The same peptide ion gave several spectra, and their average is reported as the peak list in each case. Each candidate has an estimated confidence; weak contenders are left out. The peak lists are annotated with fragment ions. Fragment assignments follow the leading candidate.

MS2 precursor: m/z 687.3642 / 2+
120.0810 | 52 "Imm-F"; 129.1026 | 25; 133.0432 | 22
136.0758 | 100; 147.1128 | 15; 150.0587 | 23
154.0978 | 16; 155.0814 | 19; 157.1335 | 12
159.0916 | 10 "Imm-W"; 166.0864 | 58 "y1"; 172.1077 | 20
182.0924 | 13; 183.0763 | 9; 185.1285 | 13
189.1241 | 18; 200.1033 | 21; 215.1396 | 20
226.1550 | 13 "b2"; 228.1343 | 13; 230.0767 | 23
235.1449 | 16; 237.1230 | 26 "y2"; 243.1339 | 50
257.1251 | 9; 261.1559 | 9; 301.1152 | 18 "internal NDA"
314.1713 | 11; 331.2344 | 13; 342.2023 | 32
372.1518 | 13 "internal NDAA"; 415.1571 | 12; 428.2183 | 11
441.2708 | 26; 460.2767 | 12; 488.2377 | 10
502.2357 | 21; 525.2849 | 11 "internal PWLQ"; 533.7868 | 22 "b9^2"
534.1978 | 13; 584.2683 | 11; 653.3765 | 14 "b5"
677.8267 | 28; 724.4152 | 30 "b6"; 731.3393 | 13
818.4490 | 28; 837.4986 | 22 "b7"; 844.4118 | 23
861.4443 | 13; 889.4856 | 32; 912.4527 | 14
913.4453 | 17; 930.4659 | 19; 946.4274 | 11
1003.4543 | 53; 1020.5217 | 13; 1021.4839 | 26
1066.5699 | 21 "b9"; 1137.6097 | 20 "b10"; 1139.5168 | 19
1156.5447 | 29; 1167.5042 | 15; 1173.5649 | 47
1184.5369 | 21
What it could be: {"KPWLQALNDAAF": "99%"}
Modifications: none; Theoretical neutral mass: 1372.7139 Da; Matched intensity: 24%; Bond coverage: 7 of 11; Source protein: Thermoresistant gluconokinase (gntK, P46859); Position in protein: 63-74

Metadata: Species: Escherichia coli. Peptide fragmentation: HCD.